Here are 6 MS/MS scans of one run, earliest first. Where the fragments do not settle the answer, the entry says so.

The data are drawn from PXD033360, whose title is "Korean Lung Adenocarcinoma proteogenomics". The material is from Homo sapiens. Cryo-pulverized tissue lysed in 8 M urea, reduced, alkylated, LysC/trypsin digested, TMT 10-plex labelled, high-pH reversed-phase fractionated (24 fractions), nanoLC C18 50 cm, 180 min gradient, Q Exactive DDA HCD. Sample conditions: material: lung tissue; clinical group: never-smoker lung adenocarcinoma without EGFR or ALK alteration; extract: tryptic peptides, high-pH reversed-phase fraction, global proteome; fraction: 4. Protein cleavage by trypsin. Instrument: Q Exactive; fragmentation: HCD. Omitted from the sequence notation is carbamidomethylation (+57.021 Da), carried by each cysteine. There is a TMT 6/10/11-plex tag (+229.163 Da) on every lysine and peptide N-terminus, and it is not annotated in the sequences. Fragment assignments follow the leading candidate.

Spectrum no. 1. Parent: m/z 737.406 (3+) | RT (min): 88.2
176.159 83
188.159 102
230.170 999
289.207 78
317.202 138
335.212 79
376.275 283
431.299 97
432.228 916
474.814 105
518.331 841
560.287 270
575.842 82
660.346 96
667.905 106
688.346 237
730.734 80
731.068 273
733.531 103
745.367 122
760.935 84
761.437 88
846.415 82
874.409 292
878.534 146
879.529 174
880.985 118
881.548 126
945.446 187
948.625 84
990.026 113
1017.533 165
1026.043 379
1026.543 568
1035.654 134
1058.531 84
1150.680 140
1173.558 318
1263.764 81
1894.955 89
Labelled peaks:
230.170	whole tag
289.207	a1
317.202	b1
376.275	y1
431.299	y3^2
432.228	b2
474.814	y4^2
518.331	y5^2
560.287	b3
575.842	y6^2
660.346	a4
667.905	y8^2
688.346	b4
730.734	p-H2O^3
731.068	p-NH3^3
733.531	y2
745.367	b5
760.935	y10^2
761.437	y10^2 iso1
846.415	a6
874.409	b6
945.446	b7
948.625	y4
1035.654	y5
1058.531	b8
1150.680	y6
1173.558	b9
1263.764	y7
Shortlist:
* SDQQGEALDSSQKK as its M+2 isotope (99%)
Elemental formula: C84[13C]12H161N22[15N]3O33 | Calculated mass: 2207.2002 Da

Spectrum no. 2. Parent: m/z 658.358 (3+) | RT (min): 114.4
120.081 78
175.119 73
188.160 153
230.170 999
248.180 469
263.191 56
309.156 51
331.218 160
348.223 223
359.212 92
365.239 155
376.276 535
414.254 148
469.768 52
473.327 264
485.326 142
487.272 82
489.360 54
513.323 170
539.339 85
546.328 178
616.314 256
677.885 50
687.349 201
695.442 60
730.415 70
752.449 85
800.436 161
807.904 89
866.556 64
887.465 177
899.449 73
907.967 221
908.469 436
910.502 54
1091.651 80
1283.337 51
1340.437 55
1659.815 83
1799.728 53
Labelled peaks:
120.081	imm(F)
230.170	whole tag
331.218	a1
348.223	y3^2
359.212	b1
376.276	y1
469.768	y5^2
487.272	b2
539.339	y2
616.314	b3
687.349	b4
695.442	y3
800.436	b5
887.465	b6
Shortlist:
* EQEAISFQDRYK as its M+1 isotope (99%)
Elemental formula: C82[13C]8H140N20[15N]2O27 | Calculated mass: 1971.0467 Da

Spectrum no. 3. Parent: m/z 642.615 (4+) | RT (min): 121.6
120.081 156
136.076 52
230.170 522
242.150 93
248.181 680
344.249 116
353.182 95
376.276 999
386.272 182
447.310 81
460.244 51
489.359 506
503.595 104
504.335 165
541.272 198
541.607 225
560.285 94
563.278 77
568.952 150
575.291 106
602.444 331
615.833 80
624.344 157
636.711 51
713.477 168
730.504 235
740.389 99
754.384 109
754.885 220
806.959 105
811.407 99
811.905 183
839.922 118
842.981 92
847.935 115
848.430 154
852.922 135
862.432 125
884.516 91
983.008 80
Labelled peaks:
230.170	whole tag
242.150	LQ internal
376.276	y1
386.272	b1
460.244	b12^3
489.359	y2
541.272	b14^3
541.607	b14^3 iso1
602.444	y3
615.833	b11-NH3^2
624.344	b11^2
713.477	y4-NH3
730.504	y4
754.384	b13^2
754.885	b13^2 iso1
811.407	b14^2
811.905	b14^2 iso1
852.922	b15-H2O^2
Shortlist:
* RPPGRPGGGGEMENTLQLIK as its M+2 isotope (85%)
Elemental formula: C105[13C]8H191N31[15N]2O32S | Calculated mass: 2564.4263 Da

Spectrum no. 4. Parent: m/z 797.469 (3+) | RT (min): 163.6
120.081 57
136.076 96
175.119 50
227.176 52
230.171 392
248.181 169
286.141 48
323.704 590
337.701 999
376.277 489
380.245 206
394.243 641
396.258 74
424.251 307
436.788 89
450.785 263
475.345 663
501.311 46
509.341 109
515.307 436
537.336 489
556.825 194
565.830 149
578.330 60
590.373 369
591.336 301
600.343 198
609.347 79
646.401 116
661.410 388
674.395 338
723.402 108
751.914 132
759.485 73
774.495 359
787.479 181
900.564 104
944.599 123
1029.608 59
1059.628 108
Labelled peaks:
227.176	LL internal
230.171	whole tag
286.141	IDG internal
337.701	b4^2
376.277	y1
394.243	b5^2
396.258	a2
424.251	b2
450.785	b6^2
475.345	y2
509.341	a3
515.307	b7^2
537.336	b3
556.825	b8-H2O^2
565.830	b8^2
590.373	y3
600.343	b9-H2O^2
609.347	b9^2
646.401	a4
661.410	y4
674.395	b4
723.402	b11^2
751.914	b12^2
759.485	a5
774.495	y5
787.479	b5
900.564	b6
944.599	y7
1029.608	b7
1059.628	y8
Shortlist:
* GHLHLLETSIDGILADVK as its M+1 isotope (99%)
Elemental formula: C102[13C]8H183N25[15N]2O31 | Calculated mass: 2388.3782 Da

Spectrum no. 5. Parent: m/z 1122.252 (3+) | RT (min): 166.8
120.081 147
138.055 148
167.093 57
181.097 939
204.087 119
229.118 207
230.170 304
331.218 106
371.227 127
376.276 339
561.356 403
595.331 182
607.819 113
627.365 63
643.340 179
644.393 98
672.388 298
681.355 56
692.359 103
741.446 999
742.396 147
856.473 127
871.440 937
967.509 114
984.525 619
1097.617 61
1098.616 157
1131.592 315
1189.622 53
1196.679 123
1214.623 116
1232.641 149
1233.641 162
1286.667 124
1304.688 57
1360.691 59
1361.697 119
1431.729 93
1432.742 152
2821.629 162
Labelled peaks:
120.081	imm(F)
229.118	EV internal
230.170	whole tag
331.218	b1
376.276	y1
561.356	y3
595.331	b3
644.393	y4-CH4SO
741.446	y5-CH4SO
742.396	b4
856.473	y6-CH4SO
871.440	b5
984.525	b6
1097.617	y8-CH4SO
1098.616	y8-CH4SO iso1
1131.592	b7
1196.679	y9-CH4SO
1214.623	b8-H2O
1232.641	b8
1233.641	b8 iso1
1360.691	b10
1361.697	b10 iso1
1431.729	b11
1432.742	b11 iso1
Shortlist:
* TTYFEIFTAGAGTGEVEVVIQDPM(+15.99)GQK as its M+2 isotope (75%)
* TTYFEIFTAGAGTGEVEVVIQDP(+15.99)MGQK as its M+2 isotope (10%)
The fragments leave the site open.

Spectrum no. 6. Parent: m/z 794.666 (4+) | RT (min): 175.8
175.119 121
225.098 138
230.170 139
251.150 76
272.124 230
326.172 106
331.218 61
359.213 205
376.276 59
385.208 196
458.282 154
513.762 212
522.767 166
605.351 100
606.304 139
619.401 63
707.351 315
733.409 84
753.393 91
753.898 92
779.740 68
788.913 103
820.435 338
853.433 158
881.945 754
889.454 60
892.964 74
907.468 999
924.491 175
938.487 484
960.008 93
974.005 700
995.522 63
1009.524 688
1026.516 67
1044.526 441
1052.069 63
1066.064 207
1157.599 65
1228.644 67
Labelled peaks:
175.119	y1
225.098	HS internal
230.170	whole tag
251.150	LH internal
331.218	a1
359.213	b1
458.282	b2
513.762	y9-H2O^2
522.767	y9^2
605.351	b3
606.304	y5
707.351	y6
733.409	b4
753.393	b11^2
753.898	b11^2 iso1
788.913	b12^2
820.435	y7
853.433	b13^2
881.945	b14^2
889.454	y8-H2O
907.468	y8
938.487	b15^2
974.005	b16^2
1009.524	b17^2
1026.516	y9-H2O
1044.526	y9
1066.064	b18^2
1228.644	y11
Shortlist:
* EVFQTASERVEAEGLAALHSLTACLSR as its M+1 isotope (99%)
Elemental formula: C133[13C]4H225N38[15N]O45S | Calculated mass: 3173.6342 Da